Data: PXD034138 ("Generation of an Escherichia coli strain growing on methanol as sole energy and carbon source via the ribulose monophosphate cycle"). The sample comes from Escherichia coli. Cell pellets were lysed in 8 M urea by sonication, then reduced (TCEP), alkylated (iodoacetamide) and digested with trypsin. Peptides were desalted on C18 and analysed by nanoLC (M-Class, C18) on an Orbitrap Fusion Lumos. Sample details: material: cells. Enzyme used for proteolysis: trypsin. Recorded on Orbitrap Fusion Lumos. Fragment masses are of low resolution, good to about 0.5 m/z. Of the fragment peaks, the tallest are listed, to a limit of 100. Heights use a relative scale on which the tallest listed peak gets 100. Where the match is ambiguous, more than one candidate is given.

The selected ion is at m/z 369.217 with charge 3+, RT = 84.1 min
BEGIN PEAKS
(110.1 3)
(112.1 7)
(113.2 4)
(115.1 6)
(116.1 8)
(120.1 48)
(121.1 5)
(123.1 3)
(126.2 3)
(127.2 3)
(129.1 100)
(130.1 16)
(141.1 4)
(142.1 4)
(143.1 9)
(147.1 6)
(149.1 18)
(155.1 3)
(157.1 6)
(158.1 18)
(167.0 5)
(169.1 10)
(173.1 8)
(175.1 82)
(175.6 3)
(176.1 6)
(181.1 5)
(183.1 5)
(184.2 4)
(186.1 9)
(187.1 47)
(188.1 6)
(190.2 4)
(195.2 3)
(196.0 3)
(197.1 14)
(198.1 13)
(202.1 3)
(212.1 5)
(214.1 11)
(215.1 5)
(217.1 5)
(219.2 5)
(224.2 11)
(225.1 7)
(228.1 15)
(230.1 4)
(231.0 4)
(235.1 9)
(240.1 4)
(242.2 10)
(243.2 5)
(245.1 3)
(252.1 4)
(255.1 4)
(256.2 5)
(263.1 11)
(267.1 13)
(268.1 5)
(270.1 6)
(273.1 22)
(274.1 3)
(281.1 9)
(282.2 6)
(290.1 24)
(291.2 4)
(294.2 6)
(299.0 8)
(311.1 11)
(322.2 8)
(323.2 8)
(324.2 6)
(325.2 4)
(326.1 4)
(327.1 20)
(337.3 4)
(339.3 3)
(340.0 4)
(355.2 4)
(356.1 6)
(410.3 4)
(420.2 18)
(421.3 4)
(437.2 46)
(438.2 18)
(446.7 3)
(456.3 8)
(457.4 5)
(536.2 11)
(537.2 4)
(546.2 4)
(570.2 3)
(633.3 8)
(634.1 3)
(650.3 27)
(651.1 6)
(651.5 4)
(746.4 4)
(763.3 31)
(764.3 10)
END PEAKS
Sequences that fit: {"TLKINVFDR": "almost certain"}
Chemical formula: C50H84N14O14 | Matched intensity: 43% | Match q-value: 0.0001 | Species: Escherichia coli | Residues the ladder does not order: T1-K3
Assignments: 120.1 is F immonium | 158.1 is y1-NH3+ | 175.1 is y1+ | 187.1 is a2+ | 197.1 is b2-H2O+ | 273.1 is y2-NH3+ | 290.1 is y2+ | 420.2 is y3-NH3+ | 421.3 is y3-NH3+ isotope | 437.2 is y3+ | 438.2 is y3+ isotope | 456.3 is b4+ | 536.2 is y4+ | 537.2 is y4+ isotope | 570.2 is b5+ | 633.3 is y5-NH3+ | 650.3 is y5+ | 763.3 is y6+ | 764.3 is y6+ isotope